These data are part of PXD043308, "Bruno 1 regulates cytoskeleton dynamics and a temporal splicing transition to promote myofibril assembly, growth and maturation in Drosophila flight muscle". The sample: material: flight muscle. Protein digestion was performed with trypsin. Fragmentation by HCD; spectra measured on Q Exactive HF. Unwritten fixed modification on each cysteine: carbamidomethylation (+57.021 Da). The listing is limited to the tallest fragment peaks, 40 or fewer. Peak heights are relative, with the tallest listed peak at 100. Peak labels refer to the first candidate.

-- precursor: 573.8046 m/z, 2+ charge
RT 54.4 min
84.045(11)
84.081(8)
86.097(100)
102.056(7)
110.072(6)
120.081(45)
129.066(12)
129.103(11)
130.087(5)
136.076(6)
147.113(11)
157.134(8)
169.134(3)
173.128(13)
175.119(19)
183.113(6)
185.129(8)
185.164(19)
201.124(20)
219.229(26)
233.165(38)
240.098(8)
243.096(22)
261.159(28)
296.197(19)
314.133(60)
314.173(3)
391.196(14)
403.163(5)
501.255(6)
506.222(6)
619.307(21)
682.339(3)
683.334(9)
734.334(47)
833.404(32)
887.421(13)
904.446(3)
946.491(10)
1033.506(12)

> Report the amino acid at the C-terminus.
That is arginine (R).

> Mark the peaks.
imm E-18 (84.05), imm L/I (86.10), imm E (102.06), a2 (173.13), y1 (175.12), b2-18 (183.11), b2 (201.12), b3-18 (296.20), y3 (391.20), y4 (506.22), y5 (619.31), y6 (734.33), y7 (833.40), y8 (946.49), y9 (1033.51)

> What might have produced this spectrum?
LSLVDLDSER
Confidence: 0.99
Alternative assignments: none

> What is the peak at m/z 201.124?
The ion b2 accounts for m/z 201.124: the first 2 residues (LS), charge 1+.

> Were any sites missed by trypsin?
None present.

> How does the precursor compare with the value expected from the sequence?
m/z (calc) = 573.8037; error = +1.6 ppm.